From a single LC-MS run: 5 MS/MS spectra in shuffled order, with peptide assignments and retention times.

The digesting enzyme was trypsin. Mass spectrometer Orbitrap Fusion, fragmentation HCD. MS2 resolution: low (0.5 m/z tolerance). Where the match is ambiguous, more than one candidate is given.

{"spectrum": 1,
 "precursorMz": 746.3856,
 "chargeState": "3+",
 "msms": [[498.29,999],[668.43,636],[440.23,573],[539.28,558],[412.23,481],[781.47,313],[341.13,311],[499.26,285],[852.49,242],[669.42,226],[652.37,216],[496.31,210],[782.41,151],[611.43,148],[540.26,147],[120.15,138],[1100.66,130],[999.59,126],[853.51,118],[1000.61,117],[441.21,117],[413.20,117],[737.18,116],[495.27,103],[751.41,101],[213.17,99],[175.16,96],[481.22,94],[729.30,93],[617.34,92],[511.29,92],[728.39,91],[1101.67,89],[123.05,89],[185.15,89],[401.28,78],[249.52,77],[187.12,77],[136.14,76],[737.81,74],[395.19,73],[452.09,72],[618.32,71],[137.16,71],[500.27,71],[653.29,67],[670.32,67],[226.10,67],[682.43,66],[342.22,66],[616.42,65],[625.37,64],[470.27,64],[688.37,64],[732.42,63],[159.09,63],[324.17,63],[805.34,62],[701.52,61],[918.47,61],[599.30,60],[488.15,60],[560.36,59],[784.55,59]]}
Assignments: 498.29 = y4, 668.43 = y6, 440.23 = b4, 539.28 = b5, 412.23 = a4, 781.47 = y7, 341.13 = b3, 499.26 = y4 13C, 852.49 = y8, 669.42 = y6 13C, 652.37 = b6, 782.41 = y7 13C, 611.43 = y5, 540.26 = b5 13C, 120.15 = immonium F, 1100.66 = y10, 999.59 = y9, 853.51 = y8 13C, 441.21 = b4 13C, 751.41 = b7, 175.16 = y1, 481.22 = y4-NH3, 729.30 = b14++, 511.29 = a5, 1101.67 = y10 13C, 401.28 = y3, 653.29 = b6 13C, 226.10 = b2, 324.17 = b3-NH3, 560.36 = b11-H2O++, 784.55 = y15-H2O++
Call: (-17.03)-QNDVVLVEEGATFAIGLPPER
Certainty: secure
Retention time: 134.7 min

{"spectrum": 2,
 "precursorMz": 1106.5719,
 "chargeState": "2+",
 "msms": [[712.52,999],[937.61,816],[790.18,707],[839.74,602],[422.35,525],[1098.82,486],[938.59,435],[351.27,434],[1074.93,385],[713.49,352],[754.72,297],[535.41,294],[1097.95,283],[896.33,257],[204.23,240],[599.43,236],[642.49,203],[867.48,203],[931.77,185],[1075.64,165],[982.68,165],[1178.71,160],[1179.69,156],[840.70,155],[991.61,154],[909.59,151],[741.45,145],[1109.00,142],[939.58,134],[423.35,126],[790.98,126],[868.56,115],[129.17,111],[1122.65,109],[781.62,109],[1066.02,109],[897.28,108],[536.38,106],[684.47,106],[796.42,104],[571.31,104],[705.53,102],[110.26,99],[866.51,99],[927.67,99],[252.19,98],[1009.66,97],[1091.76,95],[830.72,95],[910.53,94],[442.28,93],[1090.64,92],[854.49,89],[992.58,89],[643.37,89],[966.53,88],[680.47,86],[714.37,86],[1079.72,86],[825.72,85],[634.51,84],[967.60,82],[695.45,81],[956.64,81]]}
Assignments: 712.52 = b6, 937.61 = b9, 790.18 = b15++, 839.74 = b16++, 422.35 = y4, 938.59 = b9 13C, 351.27 = y3, 713.49 = b6 13C, 535.41 = y5, 1097.95 = precursor-H2O++, 204.23 = y2, 599.43 = b5, 1178.71 = y11, 909.59 = a9, 423.35 = y4 13C, 129.17 = a1 or y1-H2O, 536.38 = y5 13C, 684.47 = a6, 571.31 = a5, 705.53 = y7, 866.51 = b8, 1091.76 = y10, 442.28 = a4, 634.51 = y6, 695.45 = b6-NH3
Call: RQANELPGAPSQEEAVIAFGK
Certainty: secure
Retention time: 69.8 min

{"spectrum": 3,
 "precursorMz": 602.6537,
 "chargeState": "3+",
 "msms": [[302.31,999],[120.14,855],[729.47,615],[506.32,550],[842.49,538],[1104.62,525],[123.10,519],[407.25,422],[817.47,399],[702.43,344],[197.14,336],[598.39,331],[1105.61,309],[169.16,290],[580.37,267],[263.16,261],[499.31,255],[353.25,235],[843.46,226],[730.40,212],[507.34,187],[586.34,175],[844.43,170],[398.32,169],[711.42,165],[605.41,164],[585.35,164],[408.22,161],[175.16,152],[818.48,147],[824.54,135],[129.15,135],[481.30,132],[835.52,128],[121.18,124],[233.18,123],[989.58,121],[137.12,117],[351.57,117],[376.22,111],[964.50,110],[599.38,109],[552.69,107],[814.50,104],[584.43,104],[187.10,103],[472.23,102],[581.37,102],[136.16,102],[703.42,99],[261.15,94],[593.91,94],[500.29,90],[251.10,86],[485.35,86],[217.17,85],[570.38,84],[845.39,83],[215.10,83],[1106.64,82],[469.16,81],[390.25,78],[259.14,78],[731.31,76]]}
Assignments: 302.31 = y5++, 120.14 = immonium F, 729.47 = b6, 506.32 = y4, 842.49 = b7, 1104.62 = b9, 407.25 = y3, 817.47 = y7, 702.43 = y6, 598.39 = b5, 1105.61 = b9 13C, 580.37 = b5-H2O, 499.31 = b4, 843.46 = b7 13C, 730.40 = b6 13C, 507.34 = y4 13C, 586.34 = y5-NH3, 398.32 = b3, 711.42 = b6-H2O, 585.35 = y5-H2O, 408.22 = y3 13C, 175.16 = y1, 818.48 = y7 13C, 481.30 = b4-H2O, 233.18 = a2, 989.58 = b8, 964.50 = y8, 599.38 = b5 13C, 552.69 = b9++, 581.37 = b5-H2O 13C, 703.42 = y6 13C, 261.15 = b2, 500.29 = b4 13C, 570.38 = a5, 390.25 = y3-NH3, 259.14 = y2-NH3
Call: LFHTVMLFDVPVMTR
Certainty: secure
Retention time: 102.4 min

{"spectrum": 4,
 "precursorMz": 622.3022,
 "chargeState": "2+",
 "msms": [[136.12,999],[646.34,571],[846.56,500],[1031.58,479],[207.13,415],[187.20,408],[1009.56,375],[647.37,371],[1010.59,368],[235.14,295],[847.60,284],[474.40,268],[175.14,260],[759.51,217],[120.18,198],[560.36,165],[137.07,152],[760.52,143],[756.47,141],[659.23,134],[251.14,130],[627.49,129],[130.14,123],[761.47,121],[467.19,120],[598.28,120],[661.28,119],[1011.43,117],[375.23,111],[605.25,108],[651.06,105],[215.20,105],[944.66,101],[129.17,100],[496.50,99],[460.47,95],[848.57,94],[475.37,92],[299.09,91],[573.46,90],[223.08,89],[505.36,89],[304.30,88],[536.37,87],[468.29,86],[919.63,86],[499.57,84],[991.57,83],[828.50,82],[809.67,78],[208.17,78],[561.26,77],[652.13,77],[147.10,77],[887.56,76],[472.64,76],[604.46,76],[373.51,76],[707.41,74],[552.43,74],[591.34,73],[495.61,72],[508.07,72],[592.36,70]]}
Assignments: 136.12 = immonium Y, 646.34 = y6, 846.56 = y8, 207.13 = a2, 1009.56 = y9, 235.14 = b2, 847.60 = y8 13C, 474.40 = y4, 175.14 = y1, 759.51 = y7, 467.19 = b4-H2O, 598.28 = b5, 375.23 = y3, 475.37 = y4 13C, 505.36 = y9++, 304.30 = y2, 991.57 = y9-H2O, 828.50 = y8-H2O
Call: AYYSIGDVAER
Certainty: secure
Retention time: 59.2 min

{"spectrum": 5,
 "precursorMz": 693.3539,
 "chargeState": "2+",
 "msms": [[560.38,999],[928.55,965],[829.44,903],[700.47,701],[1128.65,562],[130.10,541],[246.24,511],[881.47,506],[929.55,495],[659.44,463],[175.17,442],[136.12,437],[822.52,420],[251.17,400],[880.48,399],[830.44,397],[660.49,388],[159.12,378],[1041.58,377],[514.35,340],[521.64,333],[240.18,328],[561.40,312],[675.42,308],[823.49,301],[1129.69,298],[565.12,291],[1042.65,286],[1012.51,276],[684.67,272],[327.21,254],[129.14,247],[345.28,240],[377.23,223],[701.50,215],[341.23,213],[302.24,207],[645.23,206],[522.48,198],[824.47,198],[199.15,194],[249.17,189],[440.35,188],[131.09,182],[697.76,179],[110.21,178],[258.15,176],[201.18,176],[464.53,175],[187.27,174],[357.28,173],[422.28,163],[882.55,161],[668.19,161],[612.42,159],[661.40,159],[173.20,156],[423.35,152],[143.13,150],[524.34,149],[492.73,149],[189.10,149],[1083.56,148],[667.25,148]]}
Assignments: 928.55 = y7, 829.44 = y6, 700.47 = y5, 1128.65 = y9, 246.24 = y2, 929.55 = y7 13C, 175.17 = y1, 830.44 = y6 13C, 1041.58 = y8, 514.35 = y4, 521.64 = y8++, 240.18 = b3-H2O, 1129.69 = y9 13C, 565.12 = y9++, 1042.65 = y8 13C, 684.67 = precursor-H2O++, 327.21 = b4-H2O, 345.28 = b4, 377.23 = y3, 701.50 = y5 13C, 440.35 = b5-H2O, 110.21 = immonium H, 258.15 = b3
Call: GTVSLVEWHMAR
Certainty: secure
Retention time: 63.9 min